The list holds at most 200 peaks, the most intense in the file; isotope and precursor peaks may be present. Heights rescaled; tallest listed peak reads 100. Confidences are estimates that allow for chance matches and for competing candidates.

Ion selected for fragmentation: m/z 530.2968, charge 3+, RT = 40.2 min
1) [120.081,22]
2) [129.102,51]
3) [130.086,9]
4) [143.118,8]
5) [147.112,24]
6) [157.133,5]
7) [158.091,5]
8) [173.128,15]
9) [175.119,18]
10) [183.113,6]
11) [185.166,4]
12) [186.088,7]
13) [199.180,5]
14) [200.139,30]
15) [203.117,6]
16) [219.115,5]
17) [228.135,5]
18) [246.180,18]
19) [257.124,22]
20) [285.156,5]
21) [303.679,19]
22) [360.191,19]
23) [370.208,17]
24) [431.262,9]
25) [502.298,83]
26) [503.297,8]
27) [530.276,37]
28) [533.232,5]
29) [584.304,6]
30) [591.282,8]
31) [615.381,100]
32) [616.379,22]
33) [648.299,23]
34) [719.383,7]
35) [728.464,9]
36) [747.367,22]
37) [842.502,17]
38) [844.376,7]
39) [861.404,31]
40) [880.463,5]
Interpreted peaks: 129.10 [y1-H2O]; 130.09 [y1-NH3]; 147.11 [y1]; 158.09 [internal AN-CO]; 186.09 [internal AN]; 200.14 [internal NI-CO]; 228.14 [internal NI]; 246.18 [y2]; 257.12 [internal ANA]; 285.16 [internal NAV]; 370.21 [internal LANA]; 431.26 [y4]; 502.30 [y5]; 503.30 [y5 13C]; 584.30 [b6-CH4SO]; 591.28 [b5]; 615.38 [y6]; 616.38 [y6 13C]; 648.30 [b6]; 728.46 [y7]; 747.37 [b7]; 842.50 [y8]; 844.38 [b8-NH3]; 861.40 [b8]
Leading candidate: SKM(+15.99)VEGVNILANAVK
Assignment confidence: secure
Not ruled out: none in contention
Modified residues: oxidation on M3 | Elemental formula: C68H121N19O22S | Precursor error: +2.0 ppm | Bond coverage: 9 of 14 | Order taken from the database: S1-E5, N12-A13

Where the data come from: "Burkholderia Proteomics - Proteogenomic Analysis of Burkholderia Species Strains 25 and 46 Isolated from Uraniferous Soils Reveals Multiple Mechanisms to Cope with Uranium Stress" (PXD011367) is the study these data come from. Source species: Burkholderia sp. H5.7(2011). Recorded for this sample: strain: SRS-46; genome: SAMN08567954; material: cells; treatment: untreated (no uranium); dose: 0 µM uranium; time: 1 day; medium: 4 M medium with 0.04% yeast extract. Digest: trypsin. Acquisition instrument: Q Exactive.